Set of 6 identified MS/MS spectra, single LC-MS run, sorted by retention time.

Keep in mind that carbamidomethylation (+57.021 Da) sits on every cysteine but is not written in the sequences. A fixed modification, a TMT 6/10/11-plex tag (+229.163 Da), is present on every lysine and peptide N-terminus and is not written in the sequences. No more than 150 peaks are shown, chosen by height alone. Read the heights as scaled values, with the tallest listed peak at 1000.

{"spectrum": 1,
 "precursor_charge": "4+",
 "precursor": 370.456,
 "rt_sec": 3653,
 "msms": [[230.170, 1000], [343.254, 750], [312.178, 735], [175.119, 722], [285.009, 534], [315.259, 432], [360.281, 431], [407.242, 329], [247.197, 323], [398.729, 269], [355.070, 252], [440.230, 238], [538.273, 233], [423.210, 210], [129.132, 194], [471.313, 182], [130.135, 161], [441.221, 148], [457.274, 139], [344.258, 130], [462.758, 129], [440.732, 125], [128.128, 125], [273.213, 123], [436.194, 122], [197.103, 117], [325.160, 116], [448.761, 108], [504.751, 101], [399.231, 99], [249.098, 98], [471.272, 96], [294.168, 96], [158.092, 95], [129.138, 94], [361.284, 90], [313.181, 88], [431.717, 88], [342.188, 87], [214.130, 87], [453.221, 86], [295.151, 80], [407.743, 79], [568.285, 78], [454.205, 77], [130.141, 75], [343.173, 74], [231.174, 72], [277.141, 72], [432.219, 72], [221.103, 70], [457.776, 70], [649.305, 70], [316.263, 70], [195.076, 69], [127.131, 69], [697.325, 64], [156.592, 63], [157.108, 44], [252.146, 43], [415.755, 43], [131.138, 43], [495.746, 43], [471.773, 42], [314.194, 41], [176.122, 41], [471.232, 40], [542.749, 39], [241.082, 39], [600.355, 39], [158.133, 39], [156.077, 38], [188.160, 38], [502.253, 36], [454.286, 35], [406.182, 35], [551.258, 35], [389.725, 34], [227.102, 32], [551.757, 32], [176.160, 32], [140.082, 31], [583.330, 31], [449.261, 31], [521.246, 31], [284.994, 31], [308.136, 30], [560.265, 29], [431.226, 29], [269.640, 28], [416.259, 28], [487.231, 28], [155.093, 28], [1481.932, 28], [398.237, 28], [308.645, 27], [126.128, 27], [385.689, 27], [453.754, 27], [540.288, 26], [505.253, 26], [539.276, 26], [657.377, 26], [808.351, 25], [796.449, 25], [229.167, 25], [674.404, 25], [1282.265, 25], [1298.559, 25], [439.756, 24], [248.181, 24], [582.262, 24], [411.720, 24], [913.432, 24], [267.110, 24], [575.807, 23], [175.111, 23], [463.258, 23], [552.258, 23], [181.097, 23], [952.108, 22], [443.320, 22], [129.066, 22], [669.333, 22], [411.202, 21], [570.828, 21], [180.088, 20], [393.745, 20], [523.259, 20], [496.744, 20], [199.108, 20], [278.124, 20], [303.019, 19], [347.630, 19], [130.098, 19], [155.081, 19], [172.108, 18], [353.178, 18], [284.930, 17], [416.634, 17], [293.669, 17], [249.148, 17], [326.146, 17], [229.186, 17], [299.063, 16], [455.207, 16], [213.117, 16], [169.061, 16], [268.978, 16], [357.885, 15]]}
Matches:
#1 LQEGRQPEHR (confidence 0.99)
Matched peaks:
230.170	whole tag
343.254	b1
312.178	y2
175.119	y1
315.259	a1
407.242	b5++
398.729	b5-NH3++
440.230	y7++
538.273	y4
423.210	y3-H2O
129.132	tag reporter
471.313	b2
130.135	tag reporter
441.221	y3
344.258	b1 M+1
462.758	b6-NH3++
440.732	y7++ M+1
128.128	tag reporter
325.160	y5-NH3++
504.751	y8++
399.231	b5-NH3++ M+1
249.098	internal-EH-H2O
471.272	b6++
294.168	y2-H2O
158.092	y1-NH3
129.138	tag reporter
313.181	y2 M+1
431.717	y7-NH3++
342.188	internal-GRQ
214.130	internal-GR
295.151	y2-NH3
407.743	b5++ M+1
130.141	tag reporter
343.173	internal-EGR
231.174	whole tag M+1
432.219	y7-NH3++ M+1
649.305	y5-NH3
316.263	a1 M+1
127.131	tag reporter
156.592	y2++
157.108	y1-H2O
131.138	tag reporter
495.746	y8-H2O++
471.773	b6++ M+1
176.122	y1 M+1
471.232	internal-QEGR
600.355	b3
454.286	b2-NH3
227.102	internal-PE
583.330	b3-NH3
521.246	y4-NH3
560.265	y9-NH3++
431.226	y7-H2O++
269.640	y4++
398.237	b5-H2O++
126.128	tag reporter
505.253	y8++ M+1
539.276	y4 M+1
657.377	b4
796.449	b5-NH3
411.720	y6++
267.110	internal-EH
575.807	b8-NH3++
463.258	b6-NH3++ M+1
443.320	a2
199.108	internal-PE-CO

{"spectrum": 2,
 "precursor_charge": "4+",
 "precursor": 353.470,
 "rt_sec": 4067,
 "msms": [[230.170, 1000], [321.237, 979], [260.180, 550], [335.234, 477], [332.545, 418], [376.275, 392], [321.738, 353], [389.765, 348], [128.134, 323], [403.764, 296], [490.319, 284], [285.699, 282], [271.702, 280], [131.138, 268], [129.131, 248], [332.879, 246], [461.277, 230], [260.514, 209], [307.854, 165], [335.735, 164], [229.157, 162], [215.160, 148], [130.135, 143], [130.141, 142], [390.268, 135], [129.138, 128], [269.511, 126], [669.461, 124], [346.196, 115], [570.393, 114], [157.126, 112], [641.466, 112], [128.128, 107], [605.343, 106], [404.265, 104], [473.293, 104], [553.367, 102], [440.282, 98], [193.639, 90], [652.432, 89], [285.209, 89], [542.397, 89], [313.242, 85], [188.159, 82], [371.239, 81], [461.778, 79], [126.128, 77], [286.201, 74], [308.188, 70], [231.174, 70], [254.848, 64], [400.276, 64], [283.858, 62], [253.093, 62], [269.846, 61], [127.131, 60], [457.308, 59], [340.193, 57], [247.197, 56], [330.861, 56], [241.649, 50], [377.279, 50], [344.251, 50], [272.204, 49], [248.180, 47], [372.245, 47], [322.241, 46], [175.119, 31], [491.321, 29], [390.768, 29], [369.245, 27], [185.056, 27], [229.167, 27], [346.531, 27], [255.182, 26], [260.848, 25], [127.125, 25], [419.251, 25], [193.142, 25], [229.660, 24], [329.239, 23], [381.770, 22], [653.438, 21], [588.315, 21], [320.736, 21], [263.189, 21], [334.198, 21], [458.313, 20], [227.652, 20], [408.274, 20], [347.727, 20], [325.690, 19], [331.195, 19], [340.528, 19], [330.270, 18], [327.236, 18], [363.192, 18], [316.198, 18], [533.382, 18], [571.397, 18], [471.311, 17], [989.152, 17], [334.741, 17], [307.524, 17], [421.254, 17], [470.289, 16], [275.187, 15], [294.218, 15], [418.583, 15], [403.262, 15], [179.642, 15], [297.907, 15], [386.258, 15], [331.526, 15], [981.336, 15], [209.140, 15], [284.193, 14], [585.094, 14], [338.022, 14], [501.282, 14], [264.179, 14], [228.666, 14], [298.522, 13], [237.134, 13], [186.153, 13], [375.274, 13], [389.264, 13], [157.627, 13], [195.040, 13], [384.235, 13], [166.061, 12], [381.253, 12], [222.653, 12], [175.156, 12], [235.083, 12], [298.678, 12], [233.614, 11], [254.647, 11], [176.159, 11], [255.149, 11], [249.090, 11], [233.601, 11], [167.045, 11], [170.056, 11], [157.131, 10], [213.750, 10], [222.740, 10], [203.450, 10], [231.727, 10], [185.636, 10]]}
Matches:
#1 RAIVHDNK (confidence 0.99)
Matched peaks:
230.170	whole tag
335.234	b4++
376.275	y1
128.134	tag reporter
403.764	b5++
490.319	y2
285.699	b3++
131.138	tag reporter
129.131	tag reporter
461.277	b6++
307.854	b6+++
335.735	b4++ M+1
229.157	b2++
130.135	tag reporter
130.141	tag reporter
129.138	tag reporter
269.511	b5+++
669.461	b4
570.393	b3
641.466	a4
128.128	tag reporter
605.343	y3
404.265	b5++ M+1
473.293	y2-NH3
553.367	b3-NH3
440.282	b2-NH3
193.639	b1++
652.432	b4-NH3
542.397	a3
461.778	b6++ M+1
126.128	tag reporter
286.201	b3++ M+1
308.188	b6+++ M+1
231.174	whole tag M+1
269.846	b5+++ M+1
127.131	tag reporter
457.308	b2
377.279	y1 M+1
491.321	y2 M+1
127.125	tag reporter
229.660	b2++ M+1
653.438	b4-NH3 M+1
588.315	y3-NH3
458.313	b2 M+1
363.192	y4-NH3++
571.397	b3 M+1
421.254	internal-AIVH

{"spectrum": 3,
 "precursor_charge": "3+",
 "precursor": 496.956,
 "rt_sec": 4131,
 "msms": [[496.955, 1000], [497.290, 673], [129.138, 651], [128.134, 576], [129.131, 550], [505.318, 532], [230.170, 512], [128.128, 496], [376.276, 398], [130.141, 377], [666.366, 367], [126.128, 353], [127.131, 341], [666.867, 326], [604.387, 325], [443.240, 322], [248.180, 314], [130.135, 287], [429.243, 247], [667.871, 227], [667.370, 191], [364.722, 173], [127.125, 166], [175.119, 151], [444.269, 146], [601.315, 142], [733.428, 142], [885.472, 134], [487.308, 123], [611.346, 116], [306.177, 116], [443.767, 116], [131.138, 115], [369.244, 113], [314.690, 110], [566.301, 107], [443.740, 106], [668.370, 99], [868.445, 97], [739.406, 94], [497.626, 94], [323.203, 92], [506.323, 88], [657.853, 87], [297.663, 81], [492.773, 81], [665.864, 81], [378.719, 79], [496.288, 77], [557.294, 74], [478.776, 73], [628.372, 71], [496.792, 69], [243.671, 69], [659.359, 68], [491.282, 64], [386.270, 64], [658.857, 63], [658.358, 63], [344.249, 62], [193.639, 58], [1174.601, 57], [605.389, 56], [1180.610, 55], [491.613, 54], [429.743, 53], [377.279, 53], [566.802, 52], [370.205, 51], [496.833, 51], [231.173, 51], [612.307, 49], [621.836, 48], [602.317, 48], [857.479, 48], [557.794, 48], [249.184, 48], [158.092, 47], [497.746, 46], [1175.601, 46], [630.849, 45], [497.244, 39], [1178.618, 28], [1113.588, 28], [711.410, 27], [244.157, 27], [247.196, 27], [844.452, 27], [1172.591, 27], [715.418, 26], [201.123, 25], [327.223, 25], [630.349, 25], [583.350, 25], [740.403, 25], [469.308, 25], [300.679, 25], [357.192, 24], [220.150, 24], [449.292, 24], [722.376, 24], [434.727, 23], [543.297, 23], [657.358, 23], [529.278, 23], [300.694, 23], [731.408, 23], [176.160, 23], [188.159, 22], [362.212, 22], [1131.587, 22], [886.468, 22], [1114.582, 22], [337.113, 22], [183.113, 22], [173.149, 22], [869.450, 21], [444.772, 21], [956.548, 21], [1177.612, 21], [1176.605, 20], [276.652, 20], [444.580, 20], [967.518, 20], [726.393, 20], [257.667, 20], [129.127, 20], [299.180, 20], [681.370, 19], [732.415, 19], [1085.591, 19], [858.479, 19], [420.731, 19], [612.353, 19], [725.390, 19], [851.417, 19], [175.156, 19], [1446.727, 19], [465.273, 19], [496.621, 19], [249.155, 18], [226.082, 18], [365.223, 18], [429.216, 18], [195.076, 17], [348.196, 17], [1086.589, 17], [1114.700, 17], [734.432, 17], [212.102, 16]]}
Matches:
#1 RQNQEVEK (confidence 0.99)
Matched peaks:
496.955	prec+++
497.290	prec+++ M+1
129.138	tag reporter
128.134	tag reporter
129.131	tag reporter
505.318	y2
230.170	whole tag
128.128	tag reporter
376.276	y1
130.141	tag reporter
126.128	tag reporter
127.131	tag reporter
604.387	y3
443.240	b5++
130.135	tag reporter
127.125	tag reporter
733.428	y4
885.472	b5
487.308	y2-H2O
611.346	b3-NH3
306.177	b3-NH3++
131.138	tag reporter
314.690	b3++
443.740	b5++ M+1
868.445	b5-NH3
739.406	b4-NH3
497.626	prec+++ M+2
506.323	y2 M+1
492.773	b6++
378.719	b4++
557.294	b7++
628.372	b3
491.282	prec-NH3+++
386.270	b1
193.639	b1++
605.389	y3 M+1
491.613	prec-NH3+++ M+1
377.279	y1 M+1
370.205	b4-NH3++
231.173	whole tag M+1
857.479	a5
557.794	b7++ M+1
1113.588	b7
244.157	y2-H2O++
844.452	y5-NH3
715.418	y4-H2O
740.403	b4-NH3 M+1
434.727	b5-NH3++
543.297	y7-H2O++
886.468	b5 M+1
1114.582	b7 M+1
869.450	b5-NH3 M+1
967.518	b6-NH3
257.667	b2++
129.127	tag reporter
1085.591	a7
858.479	a5 M+1
612.353	b3-NH3 M+1
249.155	b2-NH3++
1086.589	a7 M+1
734.432	y4 M+1

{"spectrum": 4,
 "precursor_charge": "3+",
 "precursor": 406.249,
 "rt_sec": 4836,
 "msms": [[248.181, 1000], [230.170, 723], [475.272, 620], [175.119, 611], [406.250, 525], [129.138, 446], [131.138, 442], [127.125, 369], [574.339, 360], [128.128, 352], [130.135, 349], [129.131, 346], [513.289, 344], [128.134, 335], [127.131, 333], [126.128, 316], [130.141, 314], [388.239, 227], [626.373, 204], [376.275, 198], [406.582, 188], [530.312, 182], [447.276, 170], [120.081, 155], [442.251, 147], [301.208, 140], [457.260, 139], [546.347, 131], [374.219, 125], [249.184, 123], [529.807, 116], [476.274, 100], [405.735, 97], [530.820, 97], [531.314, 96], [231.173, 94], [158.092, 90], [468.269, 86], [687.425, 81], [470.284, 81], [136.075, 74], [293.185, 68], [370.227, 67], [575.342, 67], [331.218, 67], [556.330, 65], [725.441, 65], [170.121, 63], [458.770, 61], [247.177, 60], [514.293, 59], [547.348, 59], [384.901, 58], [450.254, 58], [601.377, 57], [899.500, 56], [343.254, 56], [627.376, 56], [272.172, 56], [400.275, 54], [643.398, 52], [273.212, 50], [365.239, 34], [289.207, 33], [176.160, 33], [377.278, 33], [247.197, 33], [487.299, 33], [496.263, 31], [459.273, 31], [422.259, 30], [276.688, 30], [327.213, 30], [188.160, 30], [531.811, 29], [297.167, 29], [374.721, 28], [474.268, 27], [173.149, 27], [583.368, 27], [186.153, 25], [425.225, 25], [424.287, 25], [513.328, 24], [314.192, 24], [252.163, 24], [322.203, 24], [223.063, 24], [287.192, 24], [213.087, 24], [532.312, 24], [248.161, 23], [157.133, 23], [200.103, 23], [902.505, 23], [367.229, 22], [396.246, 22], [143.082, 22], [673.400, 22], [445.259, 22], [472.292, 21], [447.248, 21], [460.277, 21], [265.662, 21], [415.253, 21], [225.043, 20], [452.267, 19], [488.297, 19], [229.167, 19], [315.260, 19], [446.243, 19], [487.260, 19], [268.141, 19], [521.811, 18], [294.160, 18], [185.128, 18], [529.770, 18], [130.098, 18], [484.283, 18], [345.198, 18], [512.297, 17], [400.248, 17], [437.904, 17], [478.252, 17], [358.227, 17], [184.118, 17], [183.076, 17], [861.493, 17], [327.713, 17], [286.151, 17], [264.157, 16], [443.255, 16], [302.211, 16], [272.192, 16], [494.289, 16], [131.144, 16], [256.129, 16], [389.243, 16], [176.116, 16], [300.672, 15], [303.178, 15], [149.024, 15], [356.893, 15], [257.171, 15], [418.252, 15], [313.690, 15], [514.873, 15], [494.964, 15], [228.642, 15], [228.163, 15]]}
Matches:
#1 ASSVLAQRR (confidence 0.99)
Matched peaks:
230.170	whole tag
475.272	b3
175.119	y1
406.250	prec+++
129.138	tag reporter
131.138	tag reporter
127.125	tag reporter
574.339	b4
128.128	tag reporter
130.135	tag reporter
129.131	tag reporter
513.289	y4-NH3
128.134	tag reporter
127.131	tag reporter
126.128	tag reporter
130.141	tag reporter
388.239	b2
626.373	y5-NH3
406.582	prec+++ M+1
530.312	y4
447.276	a3
442.251	y3-NH3
301.208	b1
457.260	b3-H2O
546.347	a4
476.274	b3 M+1
531.314	y4 M+1
231.173	whole tag M+1
158.092	y1-NH3
687.425	b5
370.227	b2-H2O
575.342	b4 M+1
331.218	y2
556.330	b4-H2O
725.441	y6-NH3
458.770	y8++
514.293	y4-NH3 M+1
547.348	a4 M+1
450.254	y8-NH3++
899.500	y8-NH3
627.376	y5-NH3 M+1
643.398	y5
273.212	a1
459.273	y8++ M+1
314.192	y2-NH3
322.203	y5++
532.312	y4 M+2
248.161	y6+++
157.133	internal-LA-CO
200.103	internal-AQ
265.662	y4++
415.253	y7++
521.811	b8++
185.128	internal-LA
400.248	prec-H2O+++
443.255	y3-NH3 M+1
302.211	b1 M+1
131.144	tag reporter
389.243	b2 M+1
313.690	y5-NH3++

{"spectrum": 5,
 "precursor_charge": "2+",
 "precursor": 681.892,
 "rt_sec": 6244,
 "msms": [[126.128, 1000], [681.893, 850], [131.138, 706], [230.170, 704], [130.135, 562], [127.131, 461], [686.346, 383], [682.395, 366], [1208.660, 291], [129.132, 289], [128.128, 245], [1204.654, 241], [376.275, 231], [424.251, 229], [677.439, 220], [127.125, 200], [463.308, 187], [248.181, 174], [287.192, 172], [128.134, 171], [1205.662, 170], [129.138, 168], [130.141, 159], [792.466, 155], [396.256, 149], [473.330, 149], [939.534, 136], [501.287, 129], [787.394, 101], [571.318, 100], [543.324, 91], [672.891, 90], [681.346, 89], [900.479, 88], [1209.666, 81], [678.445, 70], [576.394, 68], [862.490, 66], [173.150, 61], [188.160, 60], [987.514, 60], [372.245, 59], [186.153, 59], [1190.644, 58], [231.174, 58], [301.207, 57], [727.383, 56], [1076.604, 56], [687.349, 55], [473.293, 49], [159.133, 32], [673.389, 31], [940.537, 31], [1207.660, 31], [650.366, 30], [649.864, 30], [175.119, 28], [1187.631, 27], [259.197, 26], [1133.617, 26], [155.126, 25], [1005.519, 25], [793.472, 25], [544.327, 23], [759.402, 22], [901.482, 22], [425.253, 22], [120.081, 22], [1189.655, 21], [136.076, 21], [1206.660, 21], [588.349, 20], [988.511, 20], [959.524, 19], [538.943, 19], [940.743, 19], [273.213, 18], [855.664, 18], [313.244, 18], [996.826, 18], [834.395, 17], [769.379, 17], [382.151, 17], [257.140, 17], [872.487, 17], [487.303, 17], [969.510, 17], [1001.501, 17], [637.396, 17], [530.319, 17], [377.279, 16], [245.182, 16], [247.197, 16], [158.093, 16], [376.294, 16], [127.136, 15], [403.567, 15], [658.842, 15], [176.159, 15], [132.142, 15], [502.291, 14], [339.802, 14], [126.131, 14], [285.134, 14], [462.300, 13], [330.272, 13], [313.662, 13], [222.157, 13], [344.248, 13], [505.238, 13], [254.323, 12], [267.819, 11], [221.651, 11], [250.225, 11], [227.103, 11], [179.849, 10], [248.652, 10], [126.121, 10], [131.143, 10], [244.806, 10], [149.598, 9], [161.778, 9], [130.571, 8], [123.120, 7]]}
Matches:
#1 GHFDTLSK (confidence 0.99)
Matched peaks:
126.128	tag reporter
681.893	prec++
131.138	tag reporter
230.170	whole tag
130.135	tag reporter
127.131	tag reporter
686.346	b4
682.395	prec++ M+1
129.132	tag reporter
128.128	tag reporter
376.275	y1
424.251	b2
677.439	y4
127.125	tag reporter
463.308	y2
287.192	b1
128.134	tag reporter
129.138	tag reporter
130.141	tag reporter
792.466	y5
396.256	a2
939.534	y6
787.394	b5
571.318	b3
543.324	a3
672.891	prec-H2O++
900.479	b6
678.445	y4 M+1
576.394	y3
987.514	b7
231.174	whole tag M+1
687.349	b4 M+1
673.389	prec-H2O++ M+1
940.537	y6 M+1
259.197	a1
793.472	y5 M+1
544.327	a3 M+1
759.402	a5
901.482	b6 M+1
425.253	b2 M+1
120.081	imm F
988.511	b7 M+1
769.379	b5-H2O
257.140	internal-HF-CO
872.487	a6
377.279	y1 M+1
127.136	tag reporter
132.142	tag reporter M+1
126.131	tag reporter
285.134	internal-HF
126.121	tag reporter
131.143	tag reporter

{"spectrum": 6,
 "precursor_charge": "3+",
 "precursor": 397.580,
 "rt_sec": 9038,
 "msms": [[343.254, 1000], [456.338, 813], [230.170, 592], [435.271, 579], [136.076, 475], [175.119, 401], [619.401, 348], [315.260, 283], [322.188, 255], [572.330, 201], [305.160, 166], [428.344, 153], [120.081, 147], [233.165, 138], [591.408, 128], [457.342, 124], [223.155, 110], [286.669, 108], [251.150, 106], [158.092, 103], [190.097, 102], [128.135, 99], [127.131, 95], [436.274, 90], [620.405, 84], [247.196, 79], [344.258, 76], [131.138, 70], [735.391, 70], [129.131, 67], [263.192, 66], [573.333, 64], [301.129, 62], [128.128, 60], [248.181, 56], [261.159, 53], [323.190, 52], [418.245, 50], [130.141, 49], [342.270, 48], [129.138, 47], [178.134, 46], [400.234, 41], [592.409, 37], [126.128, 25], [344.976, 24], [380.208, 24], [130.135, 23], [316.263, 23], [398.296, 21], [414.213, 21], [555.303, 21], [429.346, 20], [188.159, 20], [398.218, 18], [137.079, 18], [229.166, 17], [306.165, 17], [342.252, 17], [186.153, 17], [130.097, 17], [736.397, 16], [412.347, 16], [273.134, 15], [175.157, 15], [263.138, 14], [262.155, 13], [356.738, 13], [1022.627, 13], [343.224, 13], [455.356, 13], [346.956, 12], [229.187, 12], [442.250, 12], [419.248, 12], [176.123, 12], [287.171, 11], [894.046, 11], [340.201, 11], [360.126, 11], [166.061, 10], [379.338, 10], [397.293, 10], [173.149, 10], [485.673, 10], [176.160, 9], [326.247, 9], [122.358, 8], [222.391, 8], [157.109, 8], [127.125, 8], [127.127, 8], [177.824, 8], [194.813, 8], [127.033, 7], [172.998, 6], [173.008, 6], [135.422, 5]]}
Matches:
#1 LLYHLFR (confidence 0.99)
Matched peaks:
343.254	b1
456.338	b2
230.170	whole tag
435.271	y3
136.076	imm Y
175.119	y1
619.401	b3
315.260	a1
322.188	y2
572.330	y4
305.160	y2-NH3
428.344	a2
120.081	imm F
233.165	internal-LF-CO
591.408	a3
457.342	b2 M+1
223.155	internal-HL-CO
286.669	y4++
251.150	internal-HL
158.092	y1-NH3
128.135	tag reporter
127.131	tag reporter
436.274	y3 M+1
620.405	b3 M+1
344.258	b1 M+1
131.138	tag reporter
735.391	y5
129.131	tag reporter
573.333	y4 M+1
301.129	internal-YH
128.128	tag reporter
261.159	internal-LF
323.190	y2 M+1
418.245	y3-NH3
130.141	tag reporter
129.138	tag reporter
592.409	a3 M+1
126.128	tag reporter
130.135	tag reporter
316.263	a1 M+1
414.213	internal-LYH
555.303	y4-NH3
429.346	a2 M+1
398.218	internal-HLF
137.079	imm Y M+1
306.165	y2-NH3 M+1
736.397	y5 M+1
273.134	internal-YH-CO
419.248	y3-NH3 M+1
176.123	y1 M+1
287.171	y4++ M+1
157.109	y1-H2O
127.125	tag reporter
127.127	tag reporter

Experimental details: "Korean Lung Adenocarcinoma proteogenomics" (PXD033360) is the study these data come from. The sample originates from Homo sapiens. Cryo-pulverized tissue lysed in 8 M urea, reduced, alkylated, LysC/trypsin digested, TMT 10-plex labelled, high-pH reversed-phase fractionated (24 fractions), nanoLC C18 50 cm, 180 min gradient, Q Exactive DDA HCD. Experimental condition: material: lung tissue; clinical group: never-smoker lung adenocarcinoma without EGFR or ALK alteration; extract: tryptic peptides, high-pH reversed-phase fraction, global proteome; fraction: 1. Digestion of the proteins employed trypsin. Mass spectrometer: Q Exactive. Fragmentation method: HCD.